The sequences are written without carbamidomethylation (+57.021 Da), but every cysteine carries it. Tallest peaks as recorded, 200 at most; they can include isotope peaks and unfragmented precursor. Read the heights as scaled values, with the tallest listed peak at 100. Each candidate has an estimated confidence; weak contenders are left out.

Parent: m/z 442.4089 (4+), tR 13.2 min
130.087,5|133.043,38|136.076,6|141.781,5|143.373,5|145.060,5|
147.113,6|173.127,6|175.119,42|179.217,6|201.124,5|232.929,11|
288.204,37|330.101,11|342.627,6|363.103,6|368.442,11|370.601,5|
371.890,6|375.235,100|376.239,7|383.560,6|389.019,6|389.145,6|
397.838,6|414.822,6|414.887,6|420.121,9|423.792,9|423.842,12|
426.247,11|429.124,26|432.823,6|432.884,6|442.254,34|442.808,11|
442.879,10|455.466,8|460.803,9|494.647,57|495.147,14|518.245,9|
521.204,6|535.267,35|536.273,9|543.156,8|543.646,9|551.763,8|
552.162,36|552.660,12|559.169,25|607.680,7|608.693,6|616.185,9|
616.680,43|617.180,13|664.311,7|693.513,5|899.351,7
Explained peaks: imm C(cam) 133.043; int. SI-CO 173.127; y1 175.119; int. SI 201.124; y2 288.204; y3 375.235; y3 isotope 376.239; b7-H2O++ 420.121; b7++ 429.124; b8++ 494.647; b8++ isotope 495.147; y4-NH3 518.245; y4 535.267; y4 isotope 536.273; b9-H2O++ 543.156; b9-NH3++ 543.646; b9++ 552.162; b9++ isotope 552.660; b10-H2O++ 607.680; b10++ 616.680; b10++ isotope 617.180; y5 664.311
Peptide call: DGKNCEDMDECSIR with a calcium ion in place of two protons (+37.947 Da) (unlocalised) (90%)
Protein match: Fibrillin-1 (FBN1, P35555)
Protein positions: 566-579
Species: Homo sapiens
Measured neutral mass: 1765.606 Da

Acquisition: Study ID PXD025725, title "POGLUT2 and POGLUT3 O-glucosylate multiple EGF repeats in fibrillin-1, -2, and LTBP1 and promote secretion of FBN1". Species sampled: Homo sapiens. Experimental condition: strain: HEK293T; material: recombinant protein purified from conditioned medium; genotype: wild type; protein: FBN1 N-terminal fragment. Proteins were digested with trypsin. Acquired on Q Exactive with HCD.